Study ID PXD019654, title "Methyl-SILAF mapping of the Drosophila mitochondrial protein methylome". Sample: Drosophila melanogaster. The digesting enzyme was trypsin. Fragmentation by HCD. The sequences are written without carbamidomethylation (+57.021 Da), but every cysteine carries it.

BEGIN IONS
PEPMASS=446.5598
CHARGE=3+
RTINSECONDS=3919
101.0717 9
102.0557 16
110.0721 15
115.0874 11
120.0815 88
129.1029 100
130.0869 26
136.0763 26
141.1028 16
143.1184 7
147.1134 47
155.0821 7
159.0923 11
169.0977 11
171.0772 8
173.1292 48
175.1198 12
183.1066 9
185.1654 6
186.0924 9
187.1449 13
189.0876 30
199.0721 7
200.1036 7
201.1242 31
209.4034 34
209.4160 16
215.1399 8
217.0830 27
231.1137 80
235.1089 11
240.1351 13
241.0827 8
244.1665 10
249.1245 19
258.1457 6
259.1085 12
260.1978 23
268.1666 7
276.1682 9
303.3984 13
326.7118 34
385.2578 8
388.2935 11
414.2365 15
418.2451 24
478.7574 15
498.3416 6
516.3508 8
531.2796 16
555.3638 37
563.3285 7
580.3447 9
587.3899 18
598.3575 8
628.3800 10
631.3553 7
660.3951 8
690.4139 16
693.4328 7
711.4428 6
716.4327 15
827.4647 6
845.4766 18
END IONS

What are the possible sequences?
* EFSEEEAQKLK, confident, 99%

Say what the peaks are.
Q immonium 101.0717; a1 102.0557; F immonium 120.0815; y1-H2O 129.1029; y1-NH3 130.0869; y1 147.1134; a2 249.1245; b2-H2O 259.1085; y2 260.1978; y3 388.2935; y7-H2O++ 414.2365; y8-H2O++ 478.7574; y4-H2O 498.3416; y4 516.3508; y9++ 531.2796; y5 587.3899; y6 716.4327; y7-H2O 827.4647; y7 845.4766